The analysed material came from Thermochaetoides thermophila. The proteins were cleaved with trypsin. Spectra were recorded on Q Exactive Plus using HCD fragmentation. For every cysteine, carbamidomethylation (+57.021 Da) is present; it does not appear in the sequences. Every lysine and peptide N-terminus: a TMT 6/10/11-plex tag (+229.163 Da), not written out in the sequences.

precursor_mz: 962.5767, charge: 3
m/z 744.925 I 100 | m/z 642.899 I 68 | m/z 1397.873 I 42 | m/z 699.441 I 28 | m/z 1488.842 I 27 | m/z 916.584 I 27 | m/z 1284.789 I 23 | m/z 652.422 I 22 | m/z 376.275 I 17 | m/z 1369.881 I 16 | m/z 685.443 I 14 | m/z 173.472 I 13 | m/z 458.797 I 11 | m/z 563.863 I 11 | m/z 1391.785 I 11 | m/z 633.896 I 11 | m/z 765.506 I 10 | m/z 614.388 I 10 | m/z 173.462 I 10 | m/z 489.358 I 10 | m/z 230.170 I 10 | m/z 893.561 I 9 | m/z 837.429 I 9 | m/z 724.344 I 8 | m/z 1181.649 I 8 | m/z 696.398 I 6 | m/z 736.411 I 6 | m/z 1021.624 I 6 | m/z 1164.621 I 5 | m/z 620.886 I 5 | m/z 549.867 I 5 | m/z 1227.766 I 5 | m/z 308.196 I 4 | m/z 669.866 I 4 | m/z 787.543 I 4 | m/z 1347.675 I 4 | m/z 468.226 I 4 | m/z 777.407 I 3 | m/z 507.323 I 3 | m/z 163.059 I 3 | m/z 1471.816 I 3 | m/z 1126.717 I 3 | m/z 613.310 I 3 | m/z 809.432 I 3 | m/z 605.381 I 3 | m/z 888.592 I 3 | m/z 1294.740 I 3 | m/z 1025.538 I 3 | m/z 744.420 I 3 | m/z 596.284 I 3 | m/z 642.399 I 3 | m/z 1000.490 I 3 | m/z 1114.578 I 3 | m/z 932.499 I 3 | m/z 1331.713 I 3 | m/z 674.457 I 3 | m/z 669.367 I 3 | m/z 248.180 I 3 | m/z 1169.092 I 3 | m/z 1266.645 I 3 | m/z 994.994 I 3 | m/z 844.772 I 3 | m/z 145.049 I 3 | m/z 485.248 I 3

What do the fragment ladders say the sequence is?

For precursor m/z 962.5767 and charge 3+: neutral mass 2884.708 Da.

Here is the y series, read from the C-terminus and starting from water plus a proton (19.018):
y1 376.275: +357.257 = K(+229.16)
y2 489.358: +113.083 = L/I
y3 652.422: +163.064 = Y
y4 765.506: +113.084 = L/I
y5 893.561: +128.055 = Q
y6 1021.624: +128.063 = Q
y7 1181.649: +160.025 = C(+57.02)
y8 1294.740: +113.091 = L/I
y9 1391.785: +97.045 = P
y10 1488.842: +97.057 = P
Delta mass, final y ion to intact peptide (MH+): 1396.87 = residues not identified by this step

b series read N-terminus first; origin at a proton (1.007):
b2 674.457: +673.450 = a mass that would fit K(+229.16) + S, after taking off the terminal +229.16
b3 787.543: +113.086 = L/I
b4 916.584: +129.041 = E
b6 1126.717: +210.133 = a mass that would fit L/I + P
b7 1227.766: +101.049 = T
b8 1284.789: +57.023 = G
b9 1397.873: +113.084 = L/I

Together the steps give {673.450}LE{210.133}TGLPPLCQQLYLK, with each open stretch written as its mass. Any L could be I.

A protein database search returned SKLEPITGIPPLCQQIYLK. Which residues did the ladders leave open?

673.450: (tmt)-SK(tmt), 673.453 by calculation
210.133: PI, 210.137 by calculation
Its calculated mass is 2884.707 Da, and the precursor gives 2884.708.

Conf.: 99%
Peaks accounted for:
376.275: y1
489.358: y2
652.422: y3
765.506: y4
893.561: y5
1021.624: y6
1181.649: y7
1294.740: y8
1391.785: y9
696.398: y9++
1488.842: y10
744.925: y10++
674.457: b2
787.543: b3
916.584: b4
458.797: b4++
507.323: b5++
1126.717: b6
563.863: b6++
1227.766: b7
614.388: b7++
1284.789: b8
642.899: b8++
1397.873: b9
699.441: b9++
1164.621: y7-NH3
1471.816: y10-NH3
736.411: y10-NH3++
605.381: b7-H2O++
633.896: b8-H2O++
888.592: a4
1369.881: a9
308.196: internal IPP
468.226: internal PPLC
596.284: internal PPLCQ
724.344: internal PPLCQQ
230.170: intact tag